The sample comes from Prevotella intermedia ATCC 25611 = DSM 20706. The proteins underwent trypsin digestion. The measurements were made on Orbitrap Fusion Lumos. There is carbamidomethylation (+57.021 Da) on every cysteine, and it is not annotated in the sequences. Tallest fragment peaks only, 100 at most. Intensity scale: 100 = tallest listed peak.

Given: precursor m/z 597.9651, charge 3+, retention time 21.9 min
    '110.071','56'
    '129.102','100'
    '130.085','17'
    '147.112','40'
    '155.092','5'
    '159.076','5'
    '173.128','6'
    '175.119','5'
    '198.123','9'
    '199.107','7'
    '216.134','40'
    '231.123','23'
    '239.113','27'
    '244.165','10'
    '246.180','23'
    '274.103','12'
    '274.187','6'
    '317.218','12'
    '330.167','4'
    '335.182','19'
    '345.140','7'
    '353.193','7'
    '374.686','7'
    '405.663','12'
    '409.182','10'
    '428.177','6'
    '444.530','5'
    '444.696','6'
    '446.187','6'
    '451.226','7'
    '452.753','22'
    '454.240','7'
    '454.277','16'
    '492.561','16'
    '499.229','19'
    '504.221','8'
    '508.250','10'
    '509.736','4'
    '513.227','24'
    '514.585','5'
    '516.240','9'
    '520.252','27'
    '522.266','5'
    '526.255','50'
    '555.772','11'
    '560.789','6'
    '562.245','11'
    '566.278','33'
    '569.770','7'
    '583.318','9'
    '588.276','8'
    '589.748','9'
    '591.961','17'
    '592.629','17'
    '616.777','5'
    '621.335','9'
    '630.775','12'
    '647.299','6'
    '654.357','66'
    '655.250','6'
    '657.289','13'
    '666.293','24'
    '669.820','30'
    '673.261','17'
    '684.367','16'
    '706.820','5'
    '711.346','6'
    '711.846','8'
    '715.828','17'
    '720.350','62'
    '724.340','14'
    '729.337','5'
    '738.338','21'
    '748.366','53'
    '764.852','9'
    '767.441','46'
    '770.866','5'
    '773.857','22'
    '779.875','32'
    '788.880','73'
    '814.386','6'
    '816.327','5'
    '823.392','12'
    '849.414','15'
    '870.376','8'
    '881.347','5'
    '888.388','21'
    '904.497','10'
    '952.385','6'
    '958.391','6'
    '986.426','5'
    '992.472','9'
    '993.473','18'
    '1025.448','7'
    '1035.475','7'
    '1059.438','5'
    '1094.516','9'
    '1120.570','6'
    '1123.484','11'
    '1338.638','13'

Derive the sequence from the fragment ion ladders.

The 3+ precursor ion, m/z 597.9651, has neutral mass 1790.873 Da.

Reading from the C-terminal end, the y series starts at water plus a proton (19.018):
y1 147.112: +128.094 = K
y2 246.180: +99.068 = V
y3 317.218: +71.038 = A
y4 454.277: +137.059 = H
y5 583.318: +129.041 = E
y6 654.357: +71.039 = A
y7 767.441: +113.084 = L/I
y8 904.497: +137.056 = H
y10 1120.570: +216.073 = possibly D + T, or E + S (order not shown)
y12 1338.638: +218.068 = possibly A + M(+15.99), or M + S (order not shown)
How far from the last y ion to MH+? 453.24 = a gap of unknown composition

b series, reading in from the N-terminus, initial value a proton (1.007):
b2 216.134: +215.127 = possibly K + S (order not shown)
b3 353.193: +137.059 = H
b4 454.240: +101.047 = T
b? 888.388: +434.148 = a gap of unknown composition
b? 1025.448: +137.060 = H

These steps get as far as <gap 215.127>HT<gap 218.068><gap 216.073>HLAEHAVK, leaving the gaps open. L is written for L/I.

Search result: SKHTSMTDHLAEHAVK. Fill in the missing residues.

The gap of 215.127 is SK, calculated 215.127.
The gap of 218.068 is SM, calculated 218.073.
The gap of 216.073 is TD, calculated 216.075.
The whole peptide comes to 1790.873 Da, against 1790.873 measured.

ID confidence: 99%
Fragment assignments: {"y1-H2O": 129.102, "y14++": 788.880, "y6": 654.357, "y13++": 720.350, "Imm-H": 110.071, "y14+++": 526.255, "y7": 767.441, "y1": 147.112, "b2": 216.134, "y14-H2O++": 779.875, "internal HT": 239.113, "b9++": 513.227, "y2": 246.180, "y8++": 452.753, "b14++": 773.857, "b13++": 738.338, "b8": 888.388, "b3-H2O": 335.182, "precursor-H2O+++": 591.961, "y1-NH3": 130.085, "y4": 454.277, "y12": 1338.638, "y3": 317.218, "b15++": 823.392, "y8": 904.497, "internal AEHA": 409.182, "b14-H2O++": 764.852, "b2-H2O": 198.123, "y5": 583.318, "b9-H2O++": 504.221, "y13-H2O++ isotope": 711.846, "b8-H2O": 870.376, "b3": 353.193, "b10++": 569.770, "b2-NH3": 199.107, "b9": 1025.448, "b4": 454.240, "b15-H2O++": 814.386, "y10++": 560.789, "y10": 1120.570, "y13-H2O++": 711.346, "b8++": 444.696, "b13-H2O++": 729.337}
Likely interfering peptide: ASDATPTM[Oxidation]VER (2+), giving b2 159.076, y1 175.119, b3 274.103, b4 345.140, b5 446.187, y6 748.366, y7 849.414, y9 1035.475